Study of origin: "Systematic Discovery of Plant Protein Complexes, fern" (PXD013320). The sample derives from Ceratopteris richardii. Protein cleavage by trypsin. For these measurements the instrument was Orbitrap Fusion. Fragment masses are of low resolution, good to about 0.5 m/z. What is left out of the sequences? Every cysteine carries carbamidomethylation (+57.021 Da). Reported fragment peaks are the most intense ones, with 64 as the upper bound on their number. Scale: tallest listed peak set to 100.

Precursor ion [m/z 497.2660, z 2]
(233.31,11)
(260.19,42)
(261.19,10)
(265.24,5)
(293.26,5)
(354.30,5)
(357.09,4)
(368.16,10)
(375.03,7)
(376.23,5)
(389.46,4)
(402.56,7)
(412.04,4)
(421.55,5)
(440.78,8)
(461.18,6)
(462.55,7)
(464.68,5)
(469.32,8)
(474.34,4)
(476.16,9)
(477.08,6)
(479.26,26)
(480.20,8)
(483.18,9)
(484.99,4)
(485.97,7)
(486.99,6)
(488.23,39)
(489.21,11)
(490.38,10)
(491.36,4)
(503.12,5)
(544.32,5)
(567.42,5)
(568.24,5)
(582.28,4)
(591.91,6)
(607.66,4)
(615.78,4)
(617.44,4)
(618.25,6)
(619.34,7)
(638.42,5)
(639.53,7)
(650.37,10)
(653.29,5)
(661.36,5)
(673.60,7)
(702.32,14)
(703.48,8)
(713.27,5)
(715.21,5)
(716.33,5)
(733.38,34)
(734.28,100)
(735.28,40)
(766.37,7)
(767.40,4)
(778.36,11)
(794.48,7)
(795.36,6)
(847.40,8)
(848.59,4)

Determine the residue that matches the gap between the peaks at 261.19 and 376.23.
Peak-to-peak difference 115.04; matches aspartate (D), residue mass 115.03.

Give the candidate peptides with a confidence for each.
LFDKDDLK (firm)

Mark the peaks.
y2: 260.19
y6: 733.38
b2: 261.19
b3: 376.23
b5: 619.34
b6: 734.28
b7: 847.40
a2: 233.31
p-H2O++: 488.23
b6 13C: 735.28
b7 13C: 848.59

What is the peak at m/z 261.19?
The peak at m/z 261.19 is the ion b2, which here means the first 2 residues (LF), charge 1+.

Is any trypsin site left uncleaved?
Yes; the enzyme missed 1, after K4.

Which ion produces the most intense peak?
The peak at m/z 734.28 is b6: the first 6 residues (LFDKDD), charge 1+.

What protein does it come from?
C2 domain-containing protein (KP509_29G061200, A0A8T2R9Z0), residues 197 to 204.